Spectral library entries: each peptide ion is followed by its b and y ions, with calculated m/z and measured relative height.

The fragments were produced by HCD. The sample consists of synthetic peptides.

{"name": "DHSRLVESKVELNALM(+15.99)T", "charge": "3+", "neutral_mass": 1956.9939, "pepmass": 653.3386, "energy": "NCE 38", "msms": [[120.066, 0.523, "y1"], [248.617, 0.080, "b4++"], [253.093, 0.830, "b2"], [267.101, 1.000, "y2"], [305.159, 0.102, "b5++"], [340.125, 0.057, "b3"], [354.693, 0.102, "b6++"], [380.185, 0.068, "y3"], [419.214, 0.216, "b7++"], [462.730, 0.102, "b8++"], [496.226, 0.205, "b4"], [526.778, 0.409, "b9++"], [561.297, 0.045, "y10++"], [576.312, 0.352, "b10++"], [609.310, 0.250, "b5"], [640.833, 0.398, "b11++"], [697.375, 0.273, "b12++"], [708.379, 0.557, "b6"], [731.895, 0.091, "y13++"], [754.397, 0.159, "b13++"], [789.915, 0.318, "b14++"], [837.421, 0.841, "b7"], [846.457, 0.080, "b15++"], [906.460, 0.273, "y8"], [924.453, 0.443, "b8"], [1052.548, 0.250, "b9"], [1151.617, 0.125, "b10"], [1280.659, 0.125, "b11"]]}

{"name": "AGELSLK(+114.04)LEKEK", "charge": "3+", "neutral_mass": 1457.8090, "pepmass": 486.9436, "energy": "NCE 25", "msms": [[129.066, 0.130, "b2"], [147.113, 0.020, "y1"], [258.108, 0.100, "b3"], [276.155, 0.010, "y2"], [371.193, 0.020, "b4"], [404.250, 0.020, "y3"], [444.761, 0.030, "y6++"], [501.303, 0.060, "y7++"], [533.293, 0.020, "y4"], [544.819, 0.350, "y8++"], [601.361, 0.490, "y9++"], [646.377, 0.040, "y5"], [665.882, 0.460, "y10++"], [694.393, 1.000, "y11++"], [888.515, 0.020, "y6"], [1088.631, 0.010, "y8"]]}

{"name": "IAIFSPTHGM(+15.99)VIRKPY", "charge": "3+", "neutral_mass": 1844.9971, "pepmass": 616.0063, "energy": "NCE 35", "msms": [[182.081, 0.150, "y1"], [185.128, 1.000, "b2"], [279.134, 0.470, "y2"], [298.213, 0.140, "b3"], [407.229, 0.090, "y3"], [490.273, 0.030, "y8++"], [558.803, 0.380, "y9++"], [563.330, 0.170, "y4"], [609.327, 0.110, "y10++"], [657.853, 0.760, "y11++"], [676.414, 0.090, "y5"], [701.369, 0.640, "y12++"], [774.903, 0.610, "y13++"], [784.443, 0.020, "b14++"], [831.445, 0.250, "y14++"], [866.964, 0.180, "y15++"], [867.472, 0.140, "b8"], [922.518, 0.060, "y7"], [979.539, 0.230, "y8"], [1116.598, 0.070, "y9"], [1217.646, 0.040, "y10"], [1314.699, 0.070, "y11"], [1401.731, 0.020, "y12"]]}

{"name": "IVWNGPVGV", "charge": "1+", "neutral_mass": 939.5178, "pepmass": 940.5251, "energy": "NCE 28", "msms": [[213.160, 0.090, "b2"], [274.176, 0.050, "y3"], [371.229, 0.940, "y4"], [399.239, 0.140, "b3"], [428.250, 1.000, "y5"], [513.282, 0.170, "b4"], [542.293, 0.460, "y6"], [570.303, 0.360, "b5"], [667.356, 0.050, "b6"], [728.373, 0.560, "y7"], [766.425, 0.180, "b7"], [823.446, 0.080, "b8"], [827.441, 0.040, "y8"]]}

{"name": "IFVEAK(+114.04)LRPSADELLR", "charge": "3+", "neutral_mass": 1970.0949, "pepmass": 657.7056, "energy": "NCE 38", "msms": [[175.119, 0.360, "y1"], [261.160, 0.430, "b2"], [288.203, 0.040, "y2"], [401.287, 0.090, "y3"], [528.793, 0.040, "y9++"], [530.330, 0.380, "y4"], [585.336, 0.090, "y10++"], [645.357, 0.060, "y5"], [706.404, 0.160, "y11++"], [741.923, 0.550, "y12++"], [806.444, 0.740, "y13++"], [855.979, 1.000, "y14++"], [900.479, 0.500, "y8"], [929.513, 0.560, "y15++"]]}

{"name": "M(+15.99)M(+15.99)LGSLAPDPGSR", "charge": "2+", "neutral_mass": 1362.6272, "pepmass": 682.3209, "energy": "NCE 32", "msms": [[175.119, 0.020, "y1"], [295.078, 0.220, "b2"], [408.162, 0.070, "b3"], [416.225, 1.000, "y4"], [465.184, 0.030, "b4"], [552.216, 0.020, "b5"], [628.305, 0.200, "y6"], [665.300, 0.020, "b6"], [699.342, 0.160, "y7"], [736.337, 0.020, "b7"], [812.426, 0.080, "y8"], [899.458, 0.080, "y9"], [956.480, 0.290, "y10"], [1069.564, 0.170, "y11"]]}